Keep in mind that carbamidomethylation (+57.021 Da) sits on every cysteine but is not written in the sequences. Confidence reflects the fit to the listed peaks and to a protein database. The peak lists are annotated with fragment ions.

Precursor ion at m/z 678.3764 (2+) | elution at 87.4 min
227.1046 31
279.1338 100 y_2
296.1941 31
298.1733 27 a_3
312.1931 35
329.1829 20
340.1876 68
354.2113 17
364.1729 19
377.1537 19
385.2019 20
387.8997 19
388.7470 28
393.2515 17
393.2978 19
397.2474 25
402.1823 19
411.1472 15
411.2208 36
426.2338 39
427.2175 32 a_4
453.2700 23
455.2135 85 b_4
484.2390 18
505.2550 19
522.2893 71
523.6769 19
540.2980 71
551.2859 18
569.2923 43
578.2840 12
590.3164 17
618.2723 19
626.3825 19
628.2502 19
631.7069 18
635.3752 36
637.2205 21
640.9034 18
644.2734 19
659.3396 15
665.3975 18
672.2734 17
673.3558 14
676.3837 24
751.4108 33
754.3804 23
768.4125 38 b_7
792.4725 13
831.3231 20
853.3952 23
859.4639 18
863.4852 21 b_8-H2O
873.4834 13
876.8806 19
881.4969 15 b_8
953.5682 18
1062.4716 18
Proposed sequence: DLPEIISLPVPY
Estimated confidence: 70%
Other possibilities: none in contention
Measured neutral mass: 1354.738 Da

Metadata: Origin (species): Arabidopsis thaliana. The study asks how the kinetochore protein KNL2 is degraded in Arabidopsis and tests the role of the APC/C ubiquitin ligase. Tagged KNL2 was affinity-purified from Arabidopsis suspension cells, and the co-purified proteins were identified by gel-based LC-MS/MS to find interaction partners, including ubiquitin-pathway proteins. Sample details: extract: IgG bead affinity purification, in-gel tryptic digest. enzyme=trypsin. What were the spectra measured on? maXis.